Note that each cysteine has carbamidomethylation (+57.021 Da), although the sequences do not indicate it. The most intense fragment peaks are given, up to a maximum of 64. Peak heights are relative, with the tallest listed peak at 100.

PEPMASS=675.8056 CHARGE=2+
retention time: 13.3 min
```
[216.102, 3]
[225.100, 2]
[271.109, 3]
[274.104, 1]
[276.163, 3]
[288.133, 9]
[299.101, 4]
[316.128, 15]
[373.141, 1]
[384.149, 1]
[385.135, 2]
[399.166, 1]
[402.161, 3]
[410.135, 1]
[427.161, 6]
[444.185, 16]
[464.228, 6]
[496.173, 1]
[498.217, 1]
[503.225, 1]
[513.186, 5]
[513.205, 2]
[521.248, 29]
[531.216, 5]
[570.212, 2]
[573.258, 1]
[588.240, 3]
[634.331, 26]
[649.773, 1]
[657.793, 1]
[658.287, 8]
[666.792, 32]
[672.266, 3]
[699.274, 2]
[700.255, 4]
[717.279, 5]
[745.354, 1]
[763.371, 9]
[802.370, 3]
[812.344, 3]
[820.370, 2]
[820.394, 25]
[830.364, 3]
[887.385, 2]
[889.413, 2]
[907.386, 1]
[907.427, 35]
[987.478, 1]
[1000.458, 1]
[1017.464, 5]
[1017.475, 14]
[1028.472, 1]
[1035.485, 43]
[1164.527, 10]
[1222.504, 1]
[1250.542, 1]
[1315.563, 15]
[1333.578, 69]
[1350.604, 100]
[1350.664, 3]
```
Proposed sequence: WEQSGELGGMTR
Conf.: confident
Modified residues: none
Elemental formula: C56H87N17O20S
Explained intensity: 68%
Backbone bonds with an ion: 9 of 11
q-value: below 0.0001
From protein: Threonine--tRNA ligase (thrS, B2UMJ4)
Position in protein: 350-361
Observed mass: 1349.597 Da
Order not fixed by the main ion series: G9-M10, T11-R12
Peak labels: 276.16 y(2) | 464.23 y(4) | 521.25 y(5) | 634.33 y(6) | 763.37 y(7) | 820.39 y(8) | 907.43 y(9) | 1035.49 y(10) | 1164.53 y(11) | 316.13 b(2) | 444.19 b(3) | 531.22 b(4) | 588.24 b(5) | 717.28 b(6) | 830.36 b(7) | 887.39 b(8) | 889.41 y(9)-H2O | 1017.48 y(10)-H2O | 427.16 b(3)-NH3 | 513.21 b(4)-H2O | 699.27 b(6)-H2O | 700.26 b(6)-NH3 | 288.13 a(2) | 503.23 a(4) | 802.37 a(7) | 1350.60 p | 274.10 SGE internal | 402.16 EQSG internal

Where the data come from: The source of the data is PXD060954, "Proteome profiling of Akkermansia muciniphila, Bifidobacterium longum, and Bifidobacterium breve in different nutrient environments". This one is from Akkermansia muciniphila ATCC BAA-835. Conditions of this sample: strain: ATCC BAA-835; treatment: monoculture; medium: BHI base medium; material: cell pellet; time: 24 h. Proteolytic enzyme: trypsin. The peptides were measured on timsTOF Pro.